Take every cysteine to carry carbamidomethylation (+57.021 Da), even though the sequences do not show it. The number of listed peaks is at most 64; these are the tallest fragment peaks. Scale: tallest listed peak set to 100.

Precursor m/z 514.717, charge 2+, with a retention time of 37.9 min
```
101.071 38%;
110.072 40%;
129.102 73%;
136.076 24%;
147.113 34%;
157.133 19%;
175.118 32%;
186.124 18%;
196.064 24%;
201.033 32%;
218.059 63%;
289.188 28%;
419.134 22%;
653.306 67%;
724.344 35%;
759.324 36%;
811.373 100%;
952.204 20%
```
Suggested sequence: GCSACGFAAK
Confidence in the match: high
Protein: BEN domain-containing protein 3 (Bend3, Q6PAL0)
Position in protein: 284-293
Protein's organism: Mus musculus
Measured neutral mass: 1027.419 Da
Ion assignments: 129.10 = y(1)-H2O; 147.11 = y(1); 218.06 = b(2); 289.19 = y(3); 653.31 = y(6); 724.34 = y(7); 811.37 = y(8)

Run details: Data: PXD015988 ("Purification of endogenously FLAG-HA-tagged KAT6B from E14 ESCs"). Sample organism: Mus musculus. Cleavage enzyme: trypsin. Instrument used: Orbitrap Fusion Lumos. Fragmentation used: HCD.